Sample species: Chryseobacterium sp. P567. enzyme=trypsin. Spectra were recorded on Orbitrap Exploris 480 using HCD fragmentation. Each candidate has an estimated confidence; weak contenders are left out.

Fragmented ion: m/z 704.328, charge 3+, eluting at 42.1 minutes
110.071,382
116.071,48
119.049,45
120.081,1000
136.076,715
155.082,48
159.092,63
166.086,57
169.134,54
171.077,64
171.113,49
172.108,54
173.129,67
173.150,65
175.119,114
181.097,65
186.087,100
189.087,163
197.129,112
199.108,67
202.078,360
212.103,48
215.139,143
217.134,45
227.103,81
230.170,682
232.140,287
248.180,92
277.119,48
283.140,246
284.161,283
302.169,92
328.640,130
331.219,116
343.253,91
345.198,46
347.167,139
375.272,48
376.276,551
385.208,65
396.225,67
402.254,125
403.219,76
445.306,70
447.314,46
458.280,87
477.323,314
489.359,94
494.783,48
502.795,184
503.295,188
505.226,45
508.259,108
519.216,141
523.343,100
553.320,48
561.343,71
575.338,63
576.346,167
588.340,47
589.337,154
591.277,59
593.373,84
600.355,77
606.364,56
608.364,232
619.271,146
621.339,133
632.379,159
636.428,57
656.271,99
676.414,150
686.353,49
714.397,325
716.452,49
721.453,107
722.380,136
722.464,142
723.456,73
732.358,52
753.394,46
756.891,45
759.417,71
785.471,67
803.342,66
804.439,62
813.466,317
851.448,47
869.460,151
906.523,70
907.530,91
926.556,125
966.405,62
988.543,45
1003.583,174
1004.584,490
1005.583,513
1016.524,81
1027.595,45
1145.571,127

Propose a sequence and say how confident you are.
(+229.16)-DYITFFEYFHGDN(+0.98)GR
P(correct): 0.99

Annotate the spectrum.
imm. H: 110.071
imm. F: 120.081
imm. Y: 136.076
y1: 175.119
whole tag: 230.170
y2: 232.140
y6²⁺: 328.640
b1: 345.198
y3: 347.167
b2: 508.259
y5: 519.216
b3: 621.339
y6: 656.271
y7: 803.342
b5-H2O: 851.448
b5: 869.460
y8: 966.405
b6: 1016.524
b7: 1145.571

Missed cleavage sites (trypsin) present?
No.

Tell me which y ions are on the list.
y1, y2, y3, y5, y6, y7 and y8.

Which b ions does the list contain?
b1, b2, b3, b5, b6 and b7.

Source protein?
Glucosidase (EG352_17545, A0A4U8VZU3, Chryseobacterium indologenes), residues 834 to 848 (other genes whose proteins hold it: 5).